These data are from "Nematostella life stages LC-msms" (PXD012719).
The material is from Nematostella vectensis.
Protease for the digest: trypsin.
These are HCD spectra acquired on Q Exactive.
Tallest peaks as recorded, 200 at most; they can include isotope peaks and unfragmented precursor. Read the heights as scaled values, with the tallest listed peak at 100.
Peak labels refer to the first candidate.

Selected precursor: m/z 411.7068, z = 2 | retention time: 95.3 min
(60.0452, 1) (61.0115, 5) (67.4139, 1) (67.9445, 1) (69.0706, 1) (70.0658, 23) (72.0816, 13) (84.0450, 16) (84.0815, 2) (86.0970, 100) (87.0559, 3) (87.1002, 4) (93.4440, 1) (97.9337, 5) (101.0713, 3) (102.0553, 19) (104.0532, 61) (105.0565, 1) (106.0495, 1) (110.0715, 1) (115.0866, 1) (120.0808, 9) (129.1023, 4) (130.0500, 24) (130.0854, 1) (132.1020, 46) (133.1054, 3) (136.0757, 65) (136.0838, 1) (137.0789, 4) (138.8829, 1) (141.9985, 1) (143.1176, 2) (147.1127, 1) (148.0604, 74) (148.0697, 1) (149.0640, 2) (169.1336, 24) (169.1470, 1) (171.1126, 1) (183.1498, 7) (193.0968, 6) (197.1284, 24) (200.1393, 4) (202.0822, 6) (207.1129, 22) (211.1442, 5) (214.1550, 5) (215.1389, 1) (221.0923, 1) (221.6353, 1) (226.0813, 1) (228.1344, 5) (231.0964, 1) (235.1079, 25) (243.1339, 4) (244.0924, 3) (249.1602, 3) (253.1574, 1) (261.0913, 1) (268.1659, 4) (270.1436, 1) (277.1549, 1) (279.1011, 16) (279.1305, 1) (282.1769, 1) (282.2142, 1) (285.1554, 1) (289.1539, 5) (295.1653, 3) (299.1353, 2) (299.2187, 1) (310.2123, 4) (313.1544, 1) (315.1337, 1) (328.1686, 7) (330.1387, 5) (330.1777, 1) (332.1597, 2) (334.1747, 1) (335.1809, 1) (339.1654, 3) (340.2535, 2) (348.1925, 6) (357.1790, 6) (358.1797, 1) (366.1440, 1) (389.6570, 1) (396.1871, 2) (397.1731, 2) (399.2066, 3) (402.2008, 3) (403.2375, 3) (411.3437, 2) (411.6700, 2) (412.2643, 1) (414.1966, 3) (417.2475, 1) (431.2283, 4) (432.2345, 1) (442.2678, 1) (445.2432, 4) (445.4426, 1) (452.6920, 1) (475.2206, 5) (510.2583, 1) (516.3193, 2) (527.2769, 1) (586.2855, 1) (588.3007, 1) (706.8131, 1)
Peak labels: y1 148.0604 | y2 279.1011 | y4 475.2206 | y5 588.3007 | b2 235.1079 | b3 348.1925 | b4 445.2432 | y1-H2O 130.0500 | y2-H2O 261.0913 | b3-H2O 330.1777 | a2 207.1129 | a4 417.2475 | int PV-CO 169.1336 | int LP-CO 183.1498 | int PV 197.1284 | int LP 211.1442 | int YL-CO 249.1602 | int YL 277.1549 | int LPV 310.2123 | int PVM 328.1686 | imm. P 70.0658 | imm. V 72.0816 | imm. E-H2O 84.0450 | imm. L/I 86.0970 | imm. E 102.0553 | imm. M 104.0532 | imm. Y 136.0757 | imm. L/I iso1 87.1002 | imm. M iso1 105.0565 | imm. Y iso1 137.0789 | y1 iso1 149.0640
Peptide matches:
#1 AYLPVME | 0.85
#2 something else | 0.15
Modified residues: none
Molecular formula: C38H59N7O11S
Calculated mass: 821.3993 Da
Share of listed intensity explained: 72%
Bonds covered: 5 of 6
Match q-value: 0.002
Specificity: one end was not made by the enzyme